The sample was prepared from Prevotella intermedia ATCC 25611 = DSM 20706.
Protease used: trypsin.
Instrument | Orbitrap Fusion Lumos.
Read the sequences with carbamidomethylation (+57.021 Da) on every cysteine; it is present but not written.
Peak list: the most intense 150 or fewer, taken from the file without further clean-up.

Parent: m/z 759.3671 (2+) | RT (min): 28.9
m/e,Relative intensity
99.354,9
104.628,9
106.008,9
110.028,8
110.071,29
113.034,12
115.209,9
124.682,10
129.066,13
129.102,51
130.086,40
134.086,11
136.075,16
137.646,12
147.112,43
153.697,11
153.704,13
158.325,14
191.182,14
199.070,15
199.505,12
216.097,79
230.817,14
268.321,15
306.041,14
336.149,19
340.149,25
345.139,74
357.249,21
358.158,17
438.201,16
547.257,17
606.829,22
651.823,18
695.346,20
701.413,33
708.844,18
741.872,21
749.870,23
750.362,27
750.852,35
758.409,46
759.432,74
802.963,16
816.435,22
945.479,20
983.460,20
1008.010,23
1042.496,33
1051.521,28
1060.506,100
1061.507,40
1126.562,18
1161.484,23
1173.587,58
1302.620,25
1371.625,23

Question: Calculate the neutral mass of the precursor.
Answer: Neutral mass = 2 × (m/z − 1.00728) = 1516.720 Da.

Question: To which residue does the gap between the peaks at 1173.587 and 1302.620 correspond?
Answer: The gap equals 129.033 and corresponds to glutamate (E), which has a residue mass of 129.043.

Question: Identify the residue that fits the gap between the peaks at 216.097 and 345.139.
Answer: The two peaks differ by 129.042; this matches glutamate (E), residue mass 129.043.

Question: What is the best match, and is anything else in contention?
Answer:
- TNELDEDGRMPIK (prob. 99%)

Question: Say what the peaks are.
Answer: y1-H2O at 129.102; y1-NH3 at 130.086; y1 at 147.112; b2-NH3 at 199.070; b2 at 216.097; int(ELD-H2O) at 340.149; b3 at 345.139; y3 at 357.249; int(ELD) at 358.158; y11 2+ at 651.823; y6 at 701.413; y12 2+ at 708.844; p-H2O 2+ at 750.362; p-NH3 2+ at 750.852; y7 at 816.435; y8 at 945.479; y9-H2O at 1042.496; y9 at 1060.506; y9 isotope at 1061.507; b10 at 1161.484; y10 at 1173.587; y11 at 1302.620; b12 at 1371.625

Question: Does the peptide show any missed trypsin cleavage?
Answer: Number missed: 1, directly after R9.